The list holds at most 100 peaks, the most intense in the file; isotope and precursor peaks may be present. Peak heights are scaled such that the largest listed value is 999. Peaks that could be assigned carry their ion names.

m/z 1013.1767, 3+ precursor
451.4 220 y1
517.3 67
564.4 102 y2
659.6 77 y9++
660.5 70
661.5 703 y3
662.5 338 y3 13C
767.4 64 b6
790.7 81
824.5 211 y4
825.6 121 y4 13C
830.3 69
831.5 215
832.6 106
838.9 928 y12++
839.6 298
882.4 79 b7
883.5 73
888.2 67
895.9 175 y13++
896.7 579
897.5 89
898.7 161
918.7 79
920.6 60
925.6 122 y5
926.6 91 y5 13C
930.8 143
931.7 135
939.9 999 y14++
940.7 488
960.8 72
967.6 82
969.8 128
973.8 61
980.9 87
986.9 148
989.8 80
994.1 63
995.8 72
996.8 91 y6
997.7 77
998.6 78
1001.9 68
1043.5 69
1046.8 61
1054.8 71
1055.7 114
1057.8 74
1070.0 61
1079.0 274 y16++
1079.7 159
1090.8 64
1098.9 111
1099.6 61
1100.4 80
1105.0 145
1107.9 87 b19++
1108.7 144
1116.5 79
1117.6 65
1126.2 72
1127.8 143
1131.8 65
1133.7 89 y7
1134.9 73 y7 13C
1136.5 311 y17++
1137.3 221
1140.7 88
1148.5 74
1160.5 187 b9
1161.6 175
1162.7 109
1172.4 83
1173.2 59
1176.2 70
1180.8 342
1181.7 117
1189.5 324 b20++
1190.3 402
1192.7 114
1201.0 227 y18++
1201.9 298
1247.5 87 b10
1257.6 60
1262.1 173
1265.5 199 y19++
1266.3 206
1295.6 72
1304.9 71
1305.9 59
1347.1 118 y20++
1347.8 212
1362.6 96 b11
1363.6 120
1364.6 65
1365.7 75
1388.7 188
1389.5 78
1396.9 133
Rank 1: FVVYEEDMFSDPNFLAHATYPIK(+304.21), probability 99%
PTMs: a TMTpro tag on K23
Formula: C137[13C]7H206N28[15N]2O40S
Calculated mass: 3036.4904 Da
Precursor mass error: +5.9 ppm
Organism: Homo sapiens

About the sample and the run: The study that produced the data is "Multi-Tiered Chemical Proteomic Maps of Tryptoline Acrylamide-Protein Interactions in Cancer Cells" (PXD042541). The analysed material came from Homo sapiens. Recorded for this sample: strain: Ramos; material: cells. Digestion of the proteins employed trypsin. Fragmentation type: CID. MS2 resolution: low (0.5 m/z tolerance).